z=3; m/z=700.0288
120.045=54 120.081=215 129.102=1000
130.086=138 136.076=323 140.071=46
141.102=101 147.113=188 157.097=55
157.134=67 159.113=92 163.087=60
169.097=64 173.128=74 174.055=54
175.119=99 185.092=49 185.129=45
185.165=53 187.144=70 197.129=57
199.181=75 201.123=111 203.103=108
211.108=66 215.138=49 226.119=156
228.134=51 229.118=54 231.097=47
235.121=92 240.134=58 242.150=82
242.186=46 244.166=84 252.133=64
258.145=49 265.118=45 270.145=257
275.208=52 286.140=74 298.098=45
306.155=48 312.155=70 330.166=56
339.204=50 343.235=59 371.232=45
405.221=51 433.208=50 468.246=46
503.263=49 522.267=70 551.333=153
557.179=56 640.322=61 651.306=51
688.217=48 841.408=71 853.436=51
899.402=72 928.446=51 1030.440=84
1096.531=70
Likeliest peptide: IKESIILDGVMGSDHC(cam)PVK
How sure: 90%
Modifications: carbamidomethylation on C16; Formula: C90H152N24O29S2; Calculated mass: 2097.0598 Da; Share of listed intensity explained: 32%; Organism: Treponema denticola; Order not fixed by the main ion series: I1-K2, S4-V10, G12-D14, P17-V18
Peaks accounted for:
120.045=54(unassigned) 120.081=215(unassigned) 129.102=1000(y_1-H2O)
130.086=138(y_1-NH3) 136.076=323(unassigned) 140.071=46(unassigned)
141.102=101(unassigned) 147.113=188(y_1) 157.097=55(unassigned)
157.134=67(unassigned) 159.113=92(unassigned) 163.087=60(unassigned)
169.097=64(unassigned) 173.128=74(unassigned) 174.055=54(unassigned)
175.119=99(unassigned) 185.092=49(unassigned) 185.129=45(unassigned)
185.165=53(unassigned) 187.144=70(unassigned) 197.129=57(unassigned)
199.181=75(unassigned) 201.123=111(unassigned) 203.103=108(unassigned)
211.108=66(unassigned) 215.138=49(unassigned) 226.119=156(unassigned)
228.134=51(unassigned) 229.118=54(unassigned) 231.097=47(unassigned)
235.121=92(unassigned) 240.134=58(unassigned) 242.150=82(unassigned)
242.186=46(b_2) 244.166=84(unassigned) 252.133=64(y_4²⁺)
258.145=49(unassigned) 265.118=45(unassigned) 270.145=257(unassigned)
275.208=52(unassigned) 286.140=74(unassigned) 298.098=45(unassigned)
306.155=48(unassigned) 312.155=70(y_5-NH3²⁺) 330.166=56(unassigned)
339.204=50(unassigned) 343.235=59(y_3) 371.232=45(b_3)
405.221=51(unassigned) 433.208=50(unassigned) 468.246=46(unassigned)
503.263=49(y_4) 522.267=70(unassigned) 551.333=153(unassigned)
557.179=56(unassigned) 640.322=61(y_5) 651.306=51(unassigned)
688.217=48(unassigned) 841.408=71(unassigned) 853.436=51(unassigned)
899.402=72(y_8) 928.446=51(unassigned) 1030.440=84(y_9)
1096.531=70(unassigned)

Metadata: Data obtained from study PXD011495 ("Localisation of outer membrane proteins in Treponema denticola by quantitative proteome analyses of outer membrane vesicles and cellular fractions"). Sampled organism(s): Treponema denticola ATCC 35405. Recorded for this sample: strain: ATCC 35405. Peptides were produced with trypsin as the protease. Recorded on Q Exactive.